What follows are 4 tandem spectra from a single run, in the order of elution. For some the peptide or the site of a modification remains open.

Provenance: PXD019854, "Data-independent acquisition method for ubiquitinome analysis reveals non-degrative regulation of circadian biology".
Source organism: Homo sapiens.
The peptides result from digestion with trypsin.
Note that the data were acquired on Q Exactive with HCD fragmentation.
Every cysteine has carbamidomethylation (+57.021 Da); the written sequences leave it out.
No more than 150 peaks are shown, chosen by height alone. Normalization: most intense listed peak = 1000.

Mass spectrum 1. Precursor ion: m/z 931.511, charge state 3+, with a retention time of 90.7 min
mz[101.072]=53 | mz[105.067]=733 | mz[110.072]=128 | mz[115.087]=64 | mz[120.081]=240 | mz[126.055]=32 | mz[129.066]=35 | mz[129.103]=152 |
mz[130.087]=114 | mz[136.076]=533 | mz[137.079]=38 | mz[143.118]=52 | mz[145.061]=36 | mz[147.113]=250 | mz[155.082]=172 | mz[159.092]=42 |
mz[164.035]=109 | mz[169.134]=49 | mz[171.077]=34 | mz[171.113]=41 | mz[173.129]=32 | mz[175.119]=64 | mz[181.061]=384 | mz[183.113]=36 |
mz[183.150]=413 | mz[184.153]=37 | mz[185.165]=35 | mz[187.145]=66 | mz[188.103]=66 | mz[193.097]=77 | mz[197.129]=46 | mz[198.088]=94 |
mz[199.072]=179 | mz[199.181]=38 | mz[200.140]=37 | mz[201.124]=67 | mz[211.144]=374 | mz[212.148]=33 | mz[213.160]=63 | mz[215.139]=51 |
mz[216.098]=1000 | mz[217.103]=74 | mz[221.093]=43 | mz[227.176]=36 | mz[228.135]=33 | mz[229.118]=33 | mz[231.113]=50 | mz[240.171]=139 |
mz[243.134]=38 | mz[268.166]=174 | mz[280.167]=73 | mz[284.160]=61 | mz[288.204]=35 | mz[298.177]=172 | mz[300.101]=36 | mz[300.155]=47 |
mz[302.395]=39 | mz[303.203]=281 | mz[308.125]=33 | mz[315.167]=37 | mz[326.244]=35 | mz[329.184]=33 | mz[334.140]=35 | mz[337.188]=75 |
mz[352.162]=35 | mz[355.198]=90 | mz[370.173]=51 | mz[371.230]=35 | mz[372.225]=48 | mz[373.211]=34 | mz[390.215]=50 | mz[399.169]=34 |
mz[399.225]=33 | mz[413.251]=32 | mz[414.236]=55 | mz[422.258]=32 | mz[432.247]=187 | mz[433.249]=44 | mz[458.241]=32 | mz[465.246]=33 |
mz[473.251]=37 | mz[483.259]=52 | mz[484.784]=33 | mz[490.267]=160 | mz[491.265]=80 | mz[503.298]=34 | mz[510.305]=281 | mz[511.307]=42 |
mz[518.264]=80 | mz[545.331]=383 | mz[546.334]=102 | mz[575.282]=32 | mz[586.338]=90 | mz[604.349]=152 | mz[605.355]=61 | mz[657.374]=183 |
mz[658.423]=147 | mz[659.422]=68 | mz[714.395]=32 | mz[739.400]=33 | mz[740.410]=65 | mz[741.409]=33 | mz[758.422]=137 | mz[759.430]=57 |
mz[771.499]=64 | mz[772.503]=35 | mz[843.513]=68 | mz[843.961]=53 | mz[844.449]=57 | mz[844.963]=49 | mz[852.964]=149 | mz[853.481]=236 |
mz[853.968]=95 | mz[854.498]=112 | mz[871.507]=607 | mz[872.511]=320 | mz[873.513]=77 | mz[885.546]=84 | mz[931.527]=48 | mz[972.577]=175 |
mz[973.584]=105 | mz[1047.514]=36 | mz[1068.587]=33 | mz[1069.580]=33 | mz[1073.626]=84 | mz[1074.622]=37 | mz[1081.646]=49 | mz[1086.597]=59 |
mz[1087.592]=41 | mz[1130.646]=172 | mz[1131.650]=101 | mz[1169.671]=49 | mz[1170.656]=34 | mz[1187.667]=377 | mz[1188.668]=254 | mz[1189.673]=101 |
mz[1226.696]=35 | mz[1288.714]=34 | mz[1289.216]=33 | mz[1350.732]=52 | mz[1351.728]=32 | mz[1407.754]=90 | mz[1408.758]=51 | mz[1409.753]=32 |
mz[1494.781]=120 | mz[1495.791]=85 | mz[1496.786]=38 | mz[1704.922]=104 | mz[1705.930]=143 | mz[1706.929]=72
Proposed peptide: SQPGIK[GG]FTIPLSGYGGTSNLILEGVK as its M+2 isotope (firm)
Formula: C126H204N32O39; Share of listed intensity explained: 67%
Peak assignments: 101.072 is Imm-Q | 120.081 is Imm-F | 129.103 is y1-H2O | 130.087 is y1-NH3 | 136.076 is Imm-Y | 137.079 is Imm-Y isotope | 143.118 is internal GI-CO | 145.061 is internal SG | 147.113 is y1 | 155.082 is internal PG | 171.113 is internal GI | 173.129 is internal LS-CO | 183.113 is internal LS-H2O | 183.150 is internal IP-CO | 184.153 is internal IP-CO isotope | 187.145 is internal TI-CO | 188.103 is a2 | 193.097 is internal GY-CO | 197.129 is internal TI-H2O | 198.088 is b2-H2O | 199.072 is b2-NH3 | 199.181 is internal LI-CO | 200.140 is internal NL-CO | 201.124 is internal LS | 211.144 is internal IP | 212.148 is internal IP isotope | 215.139 is internal TI | 216.098 is b2 | 217.103 is b2 isotope | 221.093 is internal GY | 227.176 is internal LI | 228.135 is internal NL | 243.134 is internal LE | 268.166 is internal PGI | 280.167 is internal PLS-H2O | 298.177 is internal PLS | 300.155 is internal LEG | 303.203 is y3 | 308.125 is internal SGY | 315.167 is internal SNL | 352.162 is b4-H2O | 355.198 is internal PLSG | 370.173 is b4 | 390.215 is internal K[GG]F | 399.225 is internal LEGV | 413.251 is internal GIK[GG] | 414.236 is y4-H2O | 432.247 is y4 | 433.249 is y4 isotope | 465.246 is b5-H2O | 473.251 is internal K[GG]FT-H2O | 483.259 is b5 | 491.265 is internal K[GG]FT | 503.298 is internal IK[GG]F | 510.305 is internal PGIK[GG] | 511.307 is internal PGIK[GG] isotope | 518.264 is internal PLSGY | 545.331 is y5 | 546.334 is y5 isotope | 575.282 is internal PLSGYG | 604.349 is internal IK[GG]FT | 605.355 is internal IK[GG]FT isotope | 657.374 is internal PGIK[GG]F | 758.422 is internal PGIK[GG]FT | 759.430 is internal PGIK[GG]FT isotope | 771.499 is y7 | 772.503 is y7 isotope | 843.961 is y17-H2O++ | 844.449 is y17-NH3++ | 852.964 is y17++ | 885.546 is y8 | 972.577 is y9 | 973.584 is y9 isotope | 1068.587 is b9-H2O | 1073.626 is y10 | 1074.622 is y10 isotope | 1086.597 is b9 | 1087.592 is b9 isotope | 1130.646 is y11 | 1131.650 is y11 isotope | 1187.667 is y12 | 1188.668 is y12 isotope | 1189.673 is y12 2nd isotope | 1350.732 is y13 | 1351.728 is y13 isotope | 1407.754 is y14 | 1408.758 is y14 isotope | 1409.753 is y14 2nd isotope | 1494.781 is y15 | 1495.791 is y15 isotope | 1496.786 is y15 2nd isotope | 1704.922 is y17 | 1705.930 is y17 isotope | 1706.929 is y17 2nd isotope

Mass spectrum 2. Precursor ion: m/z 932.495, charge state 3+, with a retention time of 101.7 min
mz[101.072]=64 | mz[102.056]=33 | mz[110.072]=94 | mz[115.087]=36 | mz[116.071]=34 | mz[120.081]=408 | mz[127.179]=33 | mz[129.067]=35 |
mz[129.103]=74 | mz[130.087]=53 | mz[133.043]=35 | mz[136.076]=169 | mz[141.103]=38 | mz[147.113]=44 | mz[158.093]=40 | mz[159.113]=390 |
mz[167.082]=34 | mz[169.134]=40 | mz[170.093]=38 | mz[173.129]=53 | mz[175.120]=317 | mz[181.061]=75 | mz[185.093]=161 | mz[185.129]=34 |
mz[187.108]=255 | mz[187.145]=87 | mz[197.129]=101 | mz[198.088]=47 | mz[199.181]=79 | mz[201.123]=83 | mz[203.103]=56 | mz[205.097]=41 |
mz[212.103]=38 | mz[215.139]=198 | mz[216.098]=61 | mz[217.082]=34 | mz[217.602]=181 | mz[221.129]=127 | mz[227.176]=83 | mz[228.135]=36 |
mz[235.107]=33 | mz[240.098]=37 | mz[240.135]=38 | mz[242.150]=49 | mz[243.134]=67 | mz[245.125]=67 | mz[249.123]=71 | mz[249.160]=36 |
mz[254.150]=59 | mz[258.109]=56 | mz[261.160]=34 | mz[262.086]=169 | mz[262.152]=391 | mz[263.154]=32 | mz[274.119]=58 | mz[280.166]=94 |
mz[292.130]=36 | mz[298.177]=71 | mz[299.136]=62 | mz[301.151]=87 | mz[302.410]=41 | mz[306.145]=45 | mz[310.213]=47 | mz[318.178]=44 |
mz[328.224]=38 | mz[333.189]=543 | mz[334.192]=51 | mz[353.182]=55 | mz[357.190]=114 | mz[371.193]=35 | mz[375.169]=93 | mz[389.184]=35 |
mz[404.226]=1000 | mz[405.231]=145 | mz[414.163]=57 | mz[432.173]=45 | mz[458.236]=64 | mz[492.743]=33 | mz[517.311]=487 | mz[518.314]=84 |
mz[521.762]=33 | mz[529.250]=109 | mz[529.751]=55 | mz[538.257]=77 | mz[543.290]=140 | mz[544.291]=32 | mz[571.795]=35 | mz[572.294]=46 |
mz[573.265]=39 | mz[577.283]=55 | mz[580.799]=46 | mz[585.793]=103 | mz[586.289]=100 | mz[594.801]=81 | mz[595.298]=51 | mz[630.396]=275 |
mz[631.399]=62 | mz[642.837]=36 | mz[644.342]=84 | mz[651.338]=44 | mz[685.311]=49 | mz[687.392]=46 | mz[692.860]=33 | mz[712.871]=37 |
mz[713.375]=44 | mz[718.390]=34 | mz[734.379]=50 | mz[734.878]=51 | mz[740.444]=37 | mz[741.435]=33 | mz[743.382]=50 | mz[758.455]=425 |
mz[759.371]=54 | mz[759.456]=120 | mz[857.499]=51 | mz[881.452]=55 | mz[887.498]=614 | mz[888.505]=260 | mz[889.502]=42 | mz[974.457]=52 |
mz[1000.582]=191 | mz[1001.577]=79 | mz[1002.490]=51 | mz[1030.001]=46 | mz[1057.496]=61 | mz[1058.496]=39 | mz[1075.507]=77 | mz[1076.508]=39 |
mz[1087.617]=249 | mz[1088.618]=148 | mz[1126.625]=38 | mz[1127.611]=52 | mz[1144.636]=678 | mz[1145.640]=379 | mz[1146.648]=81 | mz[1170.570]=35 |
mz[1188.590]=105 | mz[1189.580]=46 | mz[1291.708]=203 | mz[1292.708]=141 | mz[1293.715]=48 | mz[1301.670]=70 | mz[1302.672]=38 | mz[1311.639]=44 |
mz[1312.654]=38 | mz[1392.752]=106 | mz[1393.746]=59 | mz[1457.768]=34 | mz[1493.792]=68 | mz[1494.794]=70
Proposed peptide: SVNK[GG]TDSQTLLTTFGSLEQLIAASR as its M+1 isotope (firm)
Formula: C119H200N34O43; Share of listed intensity explained: 81%
Peak assignments: 101.072 is Imm-Q | 102.056 is Imm-E | 120.081 is Imm-F | 158.093 is y1-NH3 | 159.113 is a2 | 173.129 is internal SL-CO | 175.120 is y1 | 185.093 is internal TT-H2O | 185.129 is internal IA | 187.108 is b2 | 187.145 is internal TL-CO | 197.129 is internal TL-H2O | 198.088 is internal SQ-H2O | 199.181 is internal LL-CO | 201.123 is internal SL | 203.103 is internal TT | 205.097 is internal FG | 215.139 is internal TL | 216.098 is internal SQ | 217.082 is internal TD | 221.129 is internal TF-CO | 227.176 is internal LL | 240.098 is internal EQ-H2O | 242.150 is internal QL | 243.134 is internal LE | 245.125 is y2-NH3 | 249.123 is internal TF | 258.109 is internal EQ | 262.152 is y2 | 263.154 is y2 isotope | 274.119 is internal FGS-H2O | 292.130 is internal FGS | 301.151 is b3 | 306.145 is internal TFG | 310.213 is internal TLL-H2O | 328.224 is internal TLL | 333.189 is y3 | 334.192 is y3 isotope | 353.182 is internal LEQ-H2O | 357.190 is internal NK[GG] | 371.193 is internal LEQ | 404.226 is y4 | 405.231 is y4 isotope | 432.173 is internal TDSQ | 458.236 is internal NK[GG]T | 517.311 is y5 | 518.314 is y5 isotope | 529.250 is b9-H2O++ | 529.751 is b9-H2O++ isotope | 538.257 is b9++ | 543.290 is b4 | 544.291 is b4 isotope | 573.265 is internal NK[GG]TD | 585.793 is b10-H2O++ | 586.289 is b10-H2O++ isotope | 594.801 is b10++ | 595.298 is b10++ isotope | 630.396 is y6 | 631.399 is y6 isotope | 644.342 is b5 | 651.338 is b11++ | 692.860 is b12-H2O++ | 740.444 is y7-H2O | 741.435 is y7-NH3 | 743.382 is b13-H2O++ | 758.455 is y7 | 759.371 is b6 | 759.456 is y7 isotope | 887.498 is y8 | 888.505 is y8 isotope | 889.502 is y8 2nd isotope | 974.457 is b8 | 1000.582 is y9 | 1001.577 is y9 isotope | 1057.496 is b9-H2O | 1058.496 is b9-H2O isotope | 1075.507 is b9 | 1076.508 is b9 isotope | 1087.617 is y10 | 1088.618 is y10 isotope | 1126.625 is y11-H2O | 1127.611 is y11-NH3 | 1144.636 is y11 | 1145.640 is y11 isotope | 1146.648 is y11 2nd isotope | 1170.570 is b10-H2O | 1188.590 is b10 | 1291.708 is y12 | 1292.708 is y12 isotope | 1293.715 is y12 2nd isotope | 1301.670 is b11 | 1302.672 is b11 isotope | 1392.752 is y13 | 1393.746 is y13 isotope | 1493.792 is y14 | 1494.794 is y14 isotope

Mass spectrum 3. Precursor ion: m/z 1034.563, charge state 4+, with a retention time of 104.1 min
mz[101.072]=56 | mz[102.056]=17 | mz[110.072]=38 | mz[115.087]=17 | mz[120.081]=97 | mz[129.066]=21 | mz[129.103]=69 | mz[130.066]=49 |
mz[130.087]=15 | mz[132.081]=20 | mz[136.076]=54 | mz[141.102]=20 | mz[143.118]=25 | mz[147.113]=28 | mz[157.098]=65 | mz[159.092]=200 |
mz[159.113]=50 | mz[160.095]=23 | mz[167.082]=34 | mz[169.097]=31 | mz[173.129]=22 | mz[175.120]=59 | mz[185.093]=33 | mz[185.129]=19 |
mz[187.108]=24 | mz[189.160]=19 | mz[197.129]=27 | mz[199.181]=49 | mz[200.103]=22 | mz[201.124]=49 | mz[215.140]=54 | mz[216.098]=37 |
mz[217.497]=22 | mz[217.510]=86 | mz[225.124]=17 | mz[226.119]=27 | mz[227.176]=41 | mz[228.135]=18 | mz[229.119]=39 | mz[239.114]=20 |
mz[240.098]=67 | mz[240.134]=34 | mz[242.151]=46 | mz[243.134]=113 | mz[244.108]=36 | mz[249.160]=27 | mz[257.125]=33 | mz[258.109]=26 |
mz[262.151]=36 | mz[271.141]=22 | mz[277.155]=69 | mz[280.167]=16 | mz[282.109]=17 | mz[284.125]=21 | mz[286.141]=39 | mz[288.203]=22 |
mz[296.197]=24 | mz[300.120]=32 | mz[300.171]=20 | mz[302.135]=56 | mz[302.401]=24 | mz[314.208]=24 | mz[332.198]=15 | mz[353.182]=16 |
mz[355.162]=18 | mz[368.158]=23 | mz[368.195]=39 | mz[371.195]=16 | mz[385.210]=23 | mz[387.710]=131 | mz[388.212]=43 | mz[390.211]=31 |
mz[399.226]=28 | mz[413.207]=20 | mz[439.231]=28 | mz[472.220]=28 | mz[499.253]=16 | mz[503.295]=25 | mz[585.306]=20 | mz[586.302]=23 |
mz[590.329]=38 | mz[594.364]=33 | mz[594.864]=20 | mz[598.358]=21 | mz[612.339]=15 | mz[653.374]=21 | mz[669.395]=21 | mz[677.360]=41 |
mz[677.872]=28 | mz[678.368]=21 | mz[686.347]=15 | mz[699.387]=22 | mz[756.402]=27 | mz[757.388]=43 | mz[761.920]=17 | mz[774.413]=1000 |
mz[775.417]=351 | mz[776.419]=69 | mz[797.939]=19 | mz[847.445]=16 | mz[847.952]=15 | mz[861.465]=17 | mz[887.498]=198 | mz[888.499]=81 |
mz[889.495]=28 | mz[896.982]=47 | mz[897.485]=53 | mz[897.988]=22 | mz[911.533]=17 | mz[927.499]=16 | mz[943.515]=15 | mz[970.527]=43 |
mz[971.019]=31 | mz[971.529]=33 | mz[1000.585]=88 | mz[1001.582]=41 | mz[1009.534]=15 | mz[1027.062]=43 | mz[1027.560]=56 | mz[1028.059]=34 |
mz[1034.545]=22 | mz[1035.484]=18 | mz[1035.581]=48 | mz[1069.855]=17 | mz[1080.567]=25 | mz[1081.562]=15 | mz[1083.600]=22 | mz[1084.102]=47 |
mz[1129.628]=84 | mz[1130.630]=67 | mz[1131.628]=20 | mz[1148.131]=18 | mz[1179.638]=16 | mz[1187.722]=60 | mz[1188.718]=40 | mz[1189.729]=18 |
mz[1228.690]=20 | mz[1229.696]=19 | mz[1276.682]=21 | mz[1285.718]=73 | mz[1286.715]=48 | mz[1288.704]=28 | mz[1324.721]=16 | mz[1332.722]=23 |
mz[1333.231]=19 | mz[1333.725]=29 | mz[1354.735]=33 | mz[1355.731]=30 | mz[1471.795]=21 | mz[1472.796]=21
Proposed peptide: LELK[GG]AK[GG]GSALDPAAQAFLLEQQLWGVELLPSSLQSR (fair)
Peak assignments: 101.072 is Imm-Q | 102.056 is Imm-E | 120.081 is Imm-F | 129.103 is internal GV-CO | 141.102 is internal PA-CO | 157.098 is internal GV | 159.092 is Imm-W | 160.095 is Imm-W isotope | 167.082 is internal PS-H2O | 169.097 is internal PA | 173.129 is internal SL-CO | 175.120 is y1 | 185.093 is internal PS | 185.129 is internal AL | 199.181 is internal LL-CO | 200.103 is internal AQ | 201.124 is internal SL | 215.140 is a2 | 216.098 is internal QS | 225.124 is b2-H2O | 227.176 is internal LL | 229.119 is internal LD | 240.098 is internal EQ-H2O | 240.134 is internal PAA | 242.151 is internal QL | 243.134 is b2 | 244.108 is internal WG | 257.125 is internal QQ | 258.109 is internal EQ | 262.151 is y2 | 271.141 is internal AAQ | 284.125 is internal DPA | 286.141 is internal GVE | 300.171 is internal LW | 332.198 is internal AFL | 353.182 is internal LEQ-H2O | 355.162 is internal DPAA | 368.195 is internal PAAQ | 371.195 is internal LEQ | 385.210 is internal LPSS | 387.710 is y7++ | 388.212 is y7++ isotope | 390.211 is y3 | 399.226 is internal GVEL | 439.231 is internal PAAQA | 472.220 is internal WGVE | 499.253 is internal LEQQ | 503.295 is y4 | 586.302 is internal PAAQAF | 590.329 is y5 | 598.358 is b4 | 669.395 is b5 | 677.360 is y6 | 677.872 is b11++ | 678.368 is b11++ isotope | 756.402 is y7-H2O | 757.388 is y7-NH3 | 761.920 is b13++ | 774.413 is y7 | 775.417 is y7 isotope | 776.419 is y7 2nd isotope | 861.465 is b15++ | 887.498 is y8 | 888.499 is y8 isotope | 889.495 is y8 2nd isotope | 896.982 is b16++ | 897.485 is b16++ isotope | 897.988 is b16++ 2nd isotope | 911.533 is b6 | 970.527 is b17++ | 1000.585 is y9 | 1001.582 is y9 isotope | 1027.062 is b18++ | 1027.560 is b18++ isotope | 1028.059 is b18++ 2nd isotope | 1083.600 is b19++ | 1084.102 is b19++ isotope | 1129.628 is y10 | 1130.630 is y10 isotope | 1131.628 is y10 2nd isotope | 1148.131 is b20++ | 1228.690 is y11 | 1229.696 is y11 isotope | 1285.718 is y12 | 1286.715 is y12 isotope | 1332.722 is b23++ | 1333.231 is b23++ isotope | 1333.725 is b23++ 2nd isotope | 1354.735 is b11 | 1355.731 is b11 isotope | 1471.795 is y13 | 1472.796 is y13 isotope

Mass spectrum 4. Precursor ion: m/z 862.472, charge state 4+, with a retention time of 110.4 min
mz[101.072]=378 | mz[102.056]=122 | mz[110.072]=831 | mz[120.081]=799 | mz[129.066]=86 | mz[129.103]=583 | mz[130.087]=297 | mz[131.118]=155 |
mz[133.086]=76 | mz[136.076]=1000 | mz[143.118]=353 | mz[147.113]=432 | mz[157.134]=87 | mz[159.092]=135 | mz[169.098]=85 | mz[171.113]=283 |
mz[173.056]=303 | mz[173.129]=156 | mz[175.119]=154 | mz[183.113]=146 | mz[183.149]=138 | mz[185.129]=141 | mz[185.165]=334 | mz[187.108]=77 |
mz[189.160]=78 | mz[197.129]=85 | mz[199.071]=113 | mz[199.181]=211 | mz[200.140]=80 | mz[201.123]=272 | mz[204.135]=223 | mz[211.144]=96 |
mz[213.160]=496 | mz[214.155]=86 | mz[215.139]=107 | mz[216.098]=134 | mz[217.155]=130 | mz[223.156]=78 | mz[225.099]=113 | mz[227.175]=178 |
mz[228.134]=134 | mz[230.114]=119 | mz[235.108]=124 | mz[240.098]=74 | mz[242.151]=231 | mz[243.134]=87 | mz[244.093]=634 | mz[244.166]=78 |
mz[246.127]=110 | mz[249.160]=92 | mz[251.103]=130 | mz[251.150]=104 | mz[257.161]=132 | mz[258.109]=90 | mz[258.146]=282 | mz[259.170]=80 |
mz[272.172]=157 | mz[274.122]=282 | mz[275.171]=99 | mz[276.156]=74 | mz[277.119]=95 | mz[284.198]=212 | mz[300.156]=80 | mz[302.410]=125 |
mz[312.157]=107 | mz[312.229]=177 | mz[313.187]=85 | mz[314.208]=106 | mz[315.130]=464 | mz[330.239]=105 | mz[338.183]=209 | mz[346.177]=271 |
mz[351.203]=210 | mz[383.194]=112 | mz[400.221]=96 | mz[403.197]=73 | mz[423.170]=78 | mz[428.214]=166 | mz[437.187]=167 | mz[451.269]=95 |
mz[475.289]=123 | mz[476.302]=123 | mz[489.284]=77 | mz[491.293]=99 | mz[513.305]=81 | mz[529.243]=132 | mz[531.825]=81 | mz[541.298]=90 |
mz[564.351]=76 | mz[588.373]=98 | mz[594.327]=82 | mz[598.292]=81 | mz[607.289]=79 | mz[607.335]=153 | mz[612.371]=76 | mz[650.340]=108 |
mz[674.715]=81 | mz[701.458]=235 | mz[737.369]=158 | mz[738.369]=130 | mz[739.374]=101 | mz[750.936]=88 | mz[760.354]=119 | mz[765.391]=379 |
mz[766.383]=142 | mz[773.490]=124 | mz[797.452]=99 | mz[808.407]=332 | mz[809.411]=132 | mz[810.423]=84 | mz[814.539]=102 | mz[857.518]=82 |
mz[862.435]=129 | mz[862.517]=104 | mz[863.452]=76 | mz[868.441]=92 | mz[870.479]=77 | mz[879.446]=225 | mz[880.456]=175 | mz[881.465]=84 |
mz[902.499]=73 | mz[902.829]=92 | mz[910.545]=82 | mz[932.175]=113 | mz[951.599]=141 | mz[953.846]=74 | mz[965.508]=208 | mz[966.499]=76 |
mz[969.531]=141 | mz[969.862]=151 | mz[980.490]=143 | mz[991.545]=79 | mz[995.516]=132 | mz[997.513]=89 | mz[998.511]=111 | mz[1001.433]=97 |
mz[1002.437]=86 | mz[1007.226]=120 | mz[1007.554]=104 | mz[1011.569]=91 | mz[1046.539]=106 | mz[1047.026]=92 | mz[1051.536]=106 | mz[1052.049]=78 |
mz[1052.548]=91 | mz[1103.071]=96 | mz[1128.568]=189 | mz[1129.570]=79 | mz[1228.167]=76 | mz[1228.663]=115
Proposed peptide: DGAALLLSHIFWTHGDLVSGLYQHILLSLQK as its M+1 isotope (fair); alternatively DGAALLLSHIFWTHGDLVSGLYQ[Deamidated]HILLSLQK (speculative)
Peak assignments (top candidate): 101.072 is Imm-Q | 110.072 is Imm-H | 120.081 is Imm-F | 129.103 is y1-H2O | 130.087 is y1-NH3 | 136.076 is Imm-Y | 147.113 is y1 | 159.092 is Imm-W | 173.056 is b2 | 216.098 is a3 | 244.093 is b3 | 257.161 is y2-H2O | 258.146 is y2-NH3 | 275.171 is y2 | 313.187 is internal GAAL | 314.208 is internal LLS | 315.130 is b4 | 338.183 is internal LSH | 400.221 is a5 | 428.214 is b5 | 451.269 is internal LLSH | 475.289 is y4 | 476.302 is y8++ | 513.305 is a6 | 531.825 is y9-NH3++ | 541.298 is b6 | 588.373 is y5 | 701.458 is y6 | 814.539 is y7 | 902.499 is y23+++ | 902.829 is y23+++ isotope | 951.599 is y8 | 1228.167 is y21++ | 1228.663 is y21++ isotope